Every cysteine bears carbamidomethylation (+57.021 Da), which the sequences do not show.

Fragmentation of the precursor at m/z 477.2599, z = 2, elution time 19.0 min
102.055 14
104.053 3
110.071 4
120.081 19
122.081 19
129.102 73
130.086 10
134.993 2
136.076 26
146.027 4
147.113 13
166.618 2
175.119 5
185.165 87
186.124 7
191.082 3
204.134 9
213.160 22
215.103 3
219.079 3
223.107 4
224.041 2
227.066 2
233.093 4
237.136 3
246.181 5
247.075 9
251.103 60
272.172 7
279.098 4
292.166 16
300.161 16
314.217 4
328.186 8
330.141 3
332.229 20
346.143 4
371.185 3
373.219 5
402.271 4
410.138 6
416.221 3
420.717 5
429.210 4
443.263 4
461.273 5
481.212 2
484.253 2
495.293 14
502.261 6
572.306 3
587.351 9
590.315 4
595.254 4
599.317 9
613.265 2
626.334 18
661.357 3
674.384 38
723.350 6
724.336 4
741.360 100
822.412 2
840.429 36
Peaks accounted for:
147.113 y1 +K
204.134 y2 +G
332.229 y3 +K
495.293 y4 +Y
626.334 y5 +M
741.360 y6 +D
371.185 y6++
840.429 y7 +V
420.717 y7++
213.160 b2 +IV
328.186 b3 +D
129.102 y1-H2O
130.086 y1-NH3
186.124 y2-H2O
314.217 y3-H2O
723.350 y6-H2O
724.336 y6-NH3
822.412 y7-H2O
185.165 a2
215.103 int. VD
219.079 int. DM-CO
247.075 int. DM
292.166 int. YK
346.143 int. VDM
410.138 int. DMY
104.053 M immonium
136.076 Y immonium
Ranking:
1. IVDMYKGK, probability 99%
Modifications: none
Chemical formula: C43H72N10O12S
Calculated monoisotopic mass: 952.5052 Da
Error: +0.1 ppm
Explained intensity: 64%
Backbone bonds with an ion: 7 of 7
Organism: Homo sapiens
Neutral mass: 952.505 Da
Order not fixed by the main ion series: none

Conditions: The origin of the sample is Homo sapiens. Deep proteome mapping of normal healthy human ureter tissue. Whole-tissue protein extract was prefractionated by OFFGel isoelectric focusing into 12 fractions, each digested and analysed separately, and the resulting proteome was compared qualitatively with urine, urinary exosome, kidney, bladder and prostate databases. Tissue homogenised in OFFGel buffer (urea, thiourea, DTT); 2 mg protein OFFGel fractionated (pH 3-10, 12 fractions); acetone precipitation, reduction, alkylation, trypsin digestion, stage-tip cleanup; 120 min acetonitrile gradient on Q Exactive, DDA. Sample conditions: run type: fraction series; material: ureter tissue; clinical group: healthy; extract: whole tissue protein extract, OFFGel isoelectric focusing prefractionation, tryptic digest; method: Q Exactive, 120 min reversed-phase gradient, DDA; fraction: OFFGel fraction 6. The digest was prepared with trypsin. Fragmentation used: HCD.